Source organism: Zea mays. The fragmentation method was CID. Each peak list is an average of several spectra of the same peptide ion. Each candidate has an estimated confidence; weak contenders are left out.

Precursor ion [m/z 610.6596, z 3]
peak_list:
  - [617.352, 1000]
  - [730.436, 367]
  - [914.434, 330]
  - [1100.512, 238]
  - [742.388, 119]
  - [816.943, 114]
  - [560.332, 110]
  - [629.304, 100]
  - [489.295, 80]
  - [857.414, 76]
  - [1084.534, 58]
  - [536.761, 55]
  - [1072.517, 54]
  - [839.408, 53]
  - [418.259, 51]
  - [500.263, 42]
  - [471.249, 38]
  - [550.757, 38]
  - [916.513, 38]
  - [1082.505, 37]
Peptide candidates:
  KLEEELN[Deamidated]GWLGAAGLTK, probability 99%
Elemental formula: C82H132N20O27
Stretches of unproven order: K1-E4, G14-K17
Annotated peaks: y(4) = 418.259; y(5) = 489.295; b(4) = 500.263; b(9)++ = 550.757; y(6) = 560.332; y(7) = 617.352; b(5) = 629.304; y(8) = 730.436; b(6) = 742.388; b(7)-H2O = 839.408; b(7) = 857.414; b(8) = 914.434; y(9) = 916.513; a(9) = 1072.517; b(9)-H2O = 1082.505; b(9) = 1100.512